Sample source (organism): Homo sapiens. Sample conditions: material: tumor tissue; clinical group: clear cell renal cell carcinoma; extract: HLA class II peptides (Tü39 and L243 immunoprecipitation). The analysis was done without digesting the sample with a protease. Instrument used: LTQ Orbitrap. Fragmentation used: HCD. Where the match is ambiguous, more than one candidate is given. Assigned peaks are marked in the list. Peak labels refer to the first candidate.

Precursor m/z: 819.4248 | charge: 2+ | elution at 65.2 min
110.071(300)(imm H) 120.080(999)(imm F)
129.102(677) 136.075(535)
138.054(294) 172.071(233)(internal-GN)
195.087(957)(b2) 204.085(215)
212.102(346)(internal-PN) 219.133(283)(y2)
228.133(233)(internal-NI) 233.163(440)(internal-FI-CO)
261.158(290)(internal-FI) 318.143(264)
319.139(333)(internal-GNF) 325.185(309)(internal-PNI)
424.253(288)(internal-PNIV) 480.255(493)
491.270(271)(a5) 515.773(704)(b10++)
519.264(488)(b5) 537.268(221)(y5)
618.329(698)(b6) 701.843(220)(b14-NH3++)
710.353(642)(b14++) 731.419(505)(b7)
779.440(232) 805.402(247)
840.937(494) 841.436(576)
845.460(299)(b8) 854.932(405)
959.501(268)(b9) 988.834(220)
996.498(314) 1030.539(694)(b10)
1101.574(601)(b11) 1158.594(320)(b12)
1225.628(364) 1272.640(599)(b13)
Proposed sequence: GHPNIVINNAAGNFIS [secure, 99%]
Modifications: none | Elemental formula: C72H112N22O22 | Matched intensity: 68% | Bond coverage: 11 of 15 | Species: Homo sapiens | Precursor neutral mass: 1636.835 Da | Residues whose order the peaks leave open: G1-H2, P3-I5, I15-S16